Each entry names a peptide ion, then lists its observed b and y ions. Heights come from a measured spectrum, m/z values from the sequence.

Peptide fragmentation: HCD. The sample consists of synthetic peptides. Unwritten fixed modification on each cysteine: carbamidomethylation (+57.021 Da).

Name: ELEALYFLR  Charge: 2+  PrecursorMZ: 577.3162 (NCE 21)
175.1190 8 y1
243.1339 21 b2
288.2030 11 y2
356.2130 2 y5 2+
372.1765 8 b3
391.7316 2 y6 2+
435.2714 41 y3
443.2137 8 b4
456.2529 5 y7 2+
512.7949 3 y8 2+
556.2977 8 b5
598.3348 100 y4
711.4188 42 y5
719.3610 3 b6
782.4559 39 y6
866.4294 1 b7
911.4985 42 y7

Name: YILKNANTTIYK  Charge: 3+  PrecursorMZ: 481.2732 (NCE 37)
147.1128 54 y1
277.1547 28 b2
310.1761 100 y2
390.2387 2 b3
423.2602 26 y3
510.2797 2 b9 2+
524.3079 22 y4
526.7904 22 y9 2+
583.3324 6 y10 2+
625.3555 19 y5
632.3766 4 b5
703.4138 4 b6
739.3985 11 y6
810.4356 18 y7
817.4567 2 b7
924.4785 48 y8
1052.5735 8 y9

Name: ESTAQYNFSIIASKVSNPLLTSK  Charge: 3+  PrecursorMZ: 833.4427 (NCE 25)
147.1128 2 y1
217.0819 2 b2
318.1296 3 b3
335.1925 2 y3
389.1667 2 b4
517.2253 2 b5
587.3455 3 y11 2+
622.8641 7 y12 2+
679.4061 6 y13 2+
735.9481 5 y14 2+
772.4564 2 y7
779.4642 10 y15 2+
852.9984 9 y16 2+
859.4883 6 y8
910.0198 34 y17 2+
958.5568 5 y9
991.5515 100 y18 2+
1055.5808 54 y19 2+
1091.0994 22 y20 2+
1141.6232 13 y21 2+
1244.7208 3 y12
1357.8049 2 y13